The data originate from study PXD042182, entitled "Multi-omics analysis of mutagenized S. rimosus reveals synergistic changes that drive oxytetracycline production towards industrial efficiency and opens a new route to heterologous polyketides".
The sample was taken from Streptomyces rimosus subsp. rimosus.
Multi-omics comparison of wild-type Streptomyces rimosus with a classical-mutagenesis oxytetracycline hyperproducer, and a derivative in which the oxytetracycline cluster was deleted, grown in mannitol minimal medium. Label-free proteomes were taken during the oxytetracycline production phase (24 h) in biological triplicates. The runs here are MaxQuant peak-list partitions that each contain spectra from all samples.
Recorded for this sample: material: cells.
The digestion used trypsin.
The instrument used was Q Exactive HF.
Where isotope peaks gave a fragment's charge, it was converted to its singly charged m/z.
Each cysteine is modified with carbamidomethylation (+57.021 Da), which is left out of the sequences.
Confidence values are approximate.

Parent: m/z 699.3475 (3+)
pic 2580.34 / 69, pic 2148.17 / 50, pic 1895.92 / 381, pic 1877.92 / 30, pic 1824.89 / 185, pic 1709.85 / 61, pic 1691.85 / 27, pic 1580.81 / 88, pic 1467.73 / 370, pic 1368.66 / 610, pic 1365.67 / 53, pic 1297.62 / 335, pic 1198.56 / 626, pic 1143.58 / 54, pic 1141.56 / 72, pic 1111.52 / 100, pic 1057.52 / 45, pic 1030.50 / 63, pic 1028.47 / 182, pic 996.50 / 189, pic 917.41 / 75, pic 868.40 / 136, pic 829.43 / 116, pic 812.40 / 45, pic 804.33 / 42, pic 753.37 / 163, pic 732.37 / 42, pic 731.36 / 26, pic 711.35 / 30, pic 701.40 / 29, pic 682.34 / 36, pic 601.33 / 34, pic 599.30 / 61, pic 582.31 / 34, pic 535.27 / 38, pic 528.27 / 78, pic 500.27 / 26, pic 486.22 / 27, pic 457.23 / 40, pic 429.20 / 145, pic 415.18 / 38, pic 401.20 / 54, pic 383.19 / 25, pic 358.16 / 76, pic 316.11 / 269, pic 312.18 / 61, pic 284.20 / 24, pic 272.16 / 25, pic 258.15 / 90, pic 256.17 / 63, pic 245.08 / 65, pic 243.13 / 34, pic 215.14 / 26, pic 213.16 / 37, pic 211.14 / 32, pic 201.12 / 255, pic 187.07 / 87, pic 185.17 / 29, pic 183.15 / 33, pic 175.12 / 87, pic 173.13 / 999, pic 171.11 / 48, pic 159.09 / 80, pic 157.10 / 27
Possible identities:
* TVADEIVAVSDKDAFQMTR 99%
Precursor error: -2.3 ppm; Cleavages seen: 15 of 18; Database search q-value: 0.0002; From protein: Cystathionine beta-synthase (cbs, A0ABY3Z5W8); Protein positions: 301-319; Precursor neutral mass: 2095.021 Da
Fragment annotation: 171.11 = internal-VA, 173.13 = a(2), 175.12 = y(1), 185.17 = internal-IV-CO, 187.07 = internal-AD, 201.12 = b(2), 213.16 = internal-IV, 215.14 = internal-EI-CO, 243.13 = internal-EI, 245.08 = internal-DE, 258.15 = internal-AVS, 272.16 = b(3), 284.20 = internal-IVA, 316.11 = internal-ADE, 358.16 = internal-DEI, 415.18 = internal-VADE, 429.20 = internal-ADEI, 457.23 = internal-DEIV, 535.27 = y(4), 682.34 = y(5), 753.37 = y(6), 868.40 = y(7), 996.50 = y(8), 1111.52 = y(9), 1198.56 = y(10), 1297.62 = y(11), 1368.66 = y(12), 1467.73 = y(13), 1580.81 = y(14), 1691.85 = y(15)-H2O, 1709.85 = y(15), 1824.89 = y(16), 1877.92 = y(17)-H2O, 1895.92 = y(17)